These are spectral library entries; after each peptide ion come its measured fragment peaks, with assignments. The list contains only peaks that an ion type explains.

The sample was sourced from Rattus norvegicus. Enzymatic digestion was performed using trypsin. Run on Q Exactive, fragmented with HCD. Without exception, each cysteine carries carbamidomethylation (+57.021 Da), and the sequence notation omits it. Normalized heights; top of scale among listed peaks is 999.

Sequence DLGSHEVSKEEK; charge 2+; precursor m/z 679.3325
147.112 846 y1
201.123 999 a2
229.119 428 b2
258.144 741 a3
276.154 762 y2
387.186 239 y3-H2O
411.162 189 GSHE internal
482.233 195 a5
510.226 180 b5
620.324 314 y5
621.822 249 y11 2+
639.272 613 b6
719.387 295 y6
738.340 357 b7
848.430 337 y7
985.484 345 y8
1064.500 227 b10-H2O
1082.494 248 b10
1129.549 193 y10
Assignment confidence: 99%